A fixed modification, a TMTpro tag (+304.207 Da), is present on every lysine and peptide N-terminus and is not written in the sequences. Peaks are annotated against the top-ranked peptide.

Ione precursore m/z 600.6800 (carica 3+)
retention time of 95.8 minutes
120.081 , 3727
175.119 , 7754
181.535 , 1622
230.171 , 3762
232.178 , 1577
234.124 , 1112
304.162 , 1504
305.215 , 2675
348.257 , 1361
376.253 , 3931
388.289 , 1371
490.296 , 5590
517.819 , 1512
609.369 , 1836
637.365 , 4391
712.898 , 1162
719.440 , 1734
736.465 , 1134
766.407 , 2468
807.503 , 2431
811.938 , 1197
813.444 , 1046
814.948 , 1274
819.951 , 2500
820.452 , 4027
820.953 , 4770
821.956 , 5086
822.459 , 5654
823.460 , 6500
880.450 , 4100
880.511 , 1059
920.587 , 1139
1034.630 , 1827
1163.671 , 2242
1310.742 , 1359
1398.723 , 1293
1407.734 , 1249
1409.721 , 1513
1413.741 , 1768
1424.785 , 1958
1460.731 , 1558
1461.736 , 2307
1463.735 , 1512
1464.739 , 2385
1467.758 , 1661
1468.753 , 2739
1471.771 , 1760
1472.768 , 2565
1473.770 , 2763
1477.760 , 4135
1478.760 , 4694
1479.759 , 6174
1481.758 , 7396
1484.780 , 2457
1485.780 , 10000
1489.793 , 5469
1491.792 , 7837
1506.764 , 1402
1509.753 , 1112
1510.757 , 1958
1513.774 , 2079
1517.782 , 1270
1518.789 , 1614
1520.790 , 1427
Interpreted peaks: 120.081: immonium F, 175.119: y1, 304.162: y2, 305.215: cleaved tag, 348.257: a1, 376.253: b1, 490.296: b2, 517.819: y6^2, 609.369: a3, 637.365: b3, 712.898: y9^2, 719.440: y3-NH3, 736.465: y3, 766.407: b4, 807.503: y4, 880.450: b5, 920.587: y5, 1034.630: y6, 1163.671: y7, 1310.742: y8, 1424.785: y9
Best hit: ANFENLAKER (prob. 99%)
Mods: only the fixed ones
Monoisotopic mass: 1799.0187 Da
Mass error: -0.3 ppm
Matched intensity: 31%
Cleavages seen: 9 of 9
Protein match: Src substrate cortactin (Cttn, Q60598)
Taxon: Mus musculus
Neutral mass: 1799.018 Da

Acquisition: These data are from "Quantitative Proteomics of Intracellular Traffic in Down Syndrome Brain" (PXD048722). The sample was prepared from Mus musculus. Sample details: strain: Ts65Dn x B6C3F1 offspring; material: cerebral cortex synaptic fraction; extract: Triton-insoluble synaptic fraction. The sample was digested using trypsin. The instrument used was Orbitrap Fusion.